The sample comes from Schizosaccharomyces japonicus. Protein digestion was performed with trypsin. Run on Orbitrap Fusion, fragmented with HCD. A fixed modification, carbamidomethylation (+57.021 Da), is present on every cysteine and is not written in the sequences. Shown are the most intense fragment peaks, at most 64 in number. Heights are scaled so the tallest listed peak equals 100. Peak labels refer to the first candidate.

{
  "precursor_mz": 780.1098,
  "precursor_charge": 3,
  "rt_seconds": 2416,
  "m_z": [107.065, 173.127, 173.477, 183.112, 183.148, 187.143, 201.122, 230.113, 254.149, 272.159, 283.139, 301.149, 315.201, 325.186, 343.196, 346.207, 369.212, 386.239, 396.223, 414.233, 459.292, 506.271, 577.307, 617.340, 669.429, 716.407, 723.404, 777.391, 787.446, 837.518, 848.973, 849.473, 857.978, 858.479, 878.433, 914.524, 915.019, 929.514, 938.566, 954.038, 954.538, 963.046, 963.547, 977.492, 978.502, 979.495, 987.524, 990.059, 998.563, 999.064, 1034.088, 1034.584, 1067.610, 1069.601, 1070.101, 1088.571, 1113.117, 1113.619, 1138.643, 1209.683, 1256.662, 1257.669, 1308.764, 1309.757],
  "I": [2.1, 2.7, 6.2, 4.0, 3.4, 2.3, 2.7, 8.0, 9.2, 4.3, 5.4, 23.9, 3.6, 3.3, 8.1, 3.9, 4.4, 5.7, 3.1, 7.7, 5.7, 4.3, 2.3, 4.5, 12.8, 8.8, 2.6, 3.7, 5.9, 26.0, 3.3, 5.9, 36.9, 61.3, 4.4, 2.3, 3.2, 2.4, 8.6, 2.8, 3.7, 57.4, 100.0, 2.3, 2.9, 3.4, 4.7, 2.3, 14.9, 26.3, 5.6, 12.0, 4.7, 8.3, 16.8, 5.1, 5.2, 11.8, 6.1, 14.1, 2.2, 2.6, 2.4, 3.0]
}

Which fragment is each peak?
346.21 y(3)
459.29 y(4)
669.43 y(6)
837.52 y(8)
938.57 y(9)
1067.61 y(10)
1138.64 y(11)
1209.68 y(12)
1308.76 y(13)
723.40 y(14)(2+)
857.98 y(17)(2+)
914.52 y(18)(2+)
963.05 y(19)(2+)
998.56 y(20)(2+)
1034.09 y(21)(2+)
1069.60 y(22)(2+)
1113.12 y(23)(2+)
201.12 b(2)
272.16 b(3)
343.20 b(4)
414.23 b(5)
848.97 y(17)-H2O(2+)
849.47 y(17)-NH3(2+)
954.04 y(19)-H2O(2+)
954.54 y(19)-NH3(2+)
990.06 y(20)-NH3(2+)
183.11 b(2)-H2O
254.15 b(3)-H2O
325.19 b(4)-H2O
396.22 b(5)-H2O
173.13 a(2)
315.20 a(4)
386.24 a(5)
230.11 int. SAA
301.15 int. SAAA
506.27 int. PTAHV
577.31 int. PTAHVA
617.34 int. PIPTAH
858.48 y(17)(2+) isotope
915.02 y(18)(2+) isotope
963.55 y(19)(2+) isotope
999.06 y(20)(2+) isotope
1034.58 y(21)(2+) isotope
1070.10 y(22)(2+) isotope
1113.62 y(23)(2+) isotope
1309.76 y(13) isotope

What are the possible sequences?
ISAAAPIPTAHVAAETPAPIIQAK
Confidence: 0.99

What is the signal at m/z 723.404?
The annotation at m/z 723.404 is y(14)(2+), which stands for the last 14 residues (HVAAETPAPIIQAK), charge 2+.